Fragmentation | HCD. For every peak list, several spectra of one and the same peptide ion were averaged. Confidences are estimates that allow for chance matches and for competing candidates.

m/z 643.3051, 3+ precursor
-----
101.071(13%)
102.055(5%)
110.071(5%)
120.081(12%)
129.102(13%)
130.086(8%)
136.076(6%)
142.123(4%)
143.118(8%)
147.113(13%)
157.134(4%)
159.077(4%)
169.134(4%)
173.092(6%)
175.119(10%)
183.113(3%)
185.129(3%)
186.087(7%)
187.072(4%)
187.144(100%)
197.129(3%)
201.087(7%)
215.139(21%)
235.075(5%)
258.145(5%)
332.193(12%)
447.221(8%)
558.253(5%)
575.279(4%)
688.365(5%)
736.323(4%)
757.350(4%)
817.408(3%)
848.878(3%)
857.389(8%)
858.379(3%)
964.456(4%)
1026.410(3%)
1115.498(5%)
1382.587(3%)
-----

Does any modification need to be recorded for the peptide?
The answer is yes: a sodium ion in place of a proton on E9.

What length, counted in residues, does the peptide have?
Residues: 17.

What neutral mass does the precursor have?
The m/z less the proton mass (1.00728), all multiplied by 3, is 1926.893 Da.

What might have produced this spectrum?
TLAEGQNVEFEIQDGQK with a sodium ion in place of a proton (+21.982 Da); the site is not settled
ID confidence: 99%

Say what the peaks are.
a2 187.144; b2 215.139; y1-H2O 129.102; immonium Q 101.071; y1 147.113; y3 332.193; immonium F 120.081; y15++ 857.389; y1-NH3 130.086; y4 447.221; int AE 201.087; int GQ 186.087; int AE-CO 173.092; immonium E 102.055; y6 688.365; y9 1115.498; y2-NH3 258.145; y9++ 558.253; int EG-CO 159.077; int LA-CO 157.134; precursor++ 964.456; y13++ 757.350; y5 575.279; int EG 187.072; int LA 185.129; b2-H2O 197.129; y15-NH3++ 848.878; y7 817.408